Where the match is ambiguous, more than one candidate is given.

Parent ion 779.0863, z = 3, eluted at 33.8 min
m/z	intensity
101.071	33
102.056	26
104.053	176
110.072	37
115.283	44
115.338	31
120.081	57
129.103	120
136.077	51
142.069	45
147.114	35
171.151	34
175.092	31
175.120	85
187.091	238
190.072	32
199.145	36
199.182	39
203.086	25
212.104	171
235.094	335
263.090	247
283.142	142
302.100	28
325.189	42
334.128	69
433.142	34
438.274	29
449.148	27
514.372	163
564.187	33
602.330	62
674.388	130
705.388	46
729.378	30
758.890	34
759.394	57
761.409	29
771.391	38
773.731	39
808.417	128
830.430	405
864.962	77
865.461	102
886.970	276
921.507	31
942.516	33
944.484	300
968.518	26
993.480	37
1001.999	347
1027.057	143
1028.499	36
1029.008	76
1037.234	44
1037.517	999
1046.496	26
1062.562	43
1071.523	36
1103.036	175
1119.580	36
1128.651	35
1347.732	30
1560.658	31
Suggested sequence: PNAPNILVADDEESVRNLLQK (probable, 90%)
Chemical formula: C100H167N29O35
Precursor error: +8.2 ppm
Matched intensity: 18%
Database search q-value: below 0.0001
Source protein: DNA-binding transcriptional regulator NtrC (DEACI_1548, A0A8S0Y349)
Position in protein: 2-22
Neutral mass: 2334.237 Da
Order not shown by the fragments: P4-N5, A9-Q20
Marked peaks:
101.071	33	Imm-Q
102.056	26	Imm-E
104.053	176	n/a
110.072	37	n/a
115.283	44	n/a
115.338	31	n/a
120.081	57	n/a
129.103	120	y1-H2O
136.077	51	n/a
142.069	45	n/a
147.114	35	y1
171.151	34	n/a
175.092	31	n/a
175.120	85	n/a
187.091	238	n/a
190.072	32	n/a
199.145	36	n/a
199.182	39	n/a
203.086	25	n/a
212.104	171	b2
235.094	335	n/a
263.090	247	n/a
283.142	142	b3
302.100	28	n/a
325.189	42	n/a
334.128	69	n/a
433.142	34	n/a
438.274	29	n/a
449.148	27	n/a
514.372	163	n/a
564.187	33	n/a
602.330	62	n/a
674.388	130	n/a
705.388	46	n/a
729.378	30	n/a
758.890	34	y13^2
759.394	57	y13^2 13C
761.409	29	n/a
771.391	38	n/a
773.731	39	n/a
808.417	128	y14^2
830.430	405	n/a
864.962	77	y15^2
865.461	102	y15^2 13C
886.970	276	n/a
921.507	31	y16^2
942.516	33	n/a
944.484	300	n/a
968.518	26	n/a
993.480	37	n/a
1001.999	347	n/a
1027.057	143	y18^2
1028.499	36	n/a
1029.008	76	n/a
1037.234	44	n/a
1037.517	999	n/a
1046.496	26	n/a
1062.562	43	y19^2
1071.523	36	n/a
1103.036	175	n/a
1119.580	36	y20^2
1128.651	35	n/a
1347.732	30	n/a
1560.658	31	n/a

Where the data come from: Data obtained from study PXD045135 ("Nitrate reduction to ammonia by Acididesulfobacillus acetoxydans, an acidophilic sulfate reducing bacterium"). The sample originates from Acididesulfobacillus acetoxydans. Recorded for this sample: strain: DSM 29876; material: cells; medium: anoxic basal medium with glycerol and yeast extract; time: mid-exponential phase; treatment: nitrate as electron acceptor (20 mM nitrate). Protease: trypsin. Instrument: Orbitrap Exploris 480, HCD.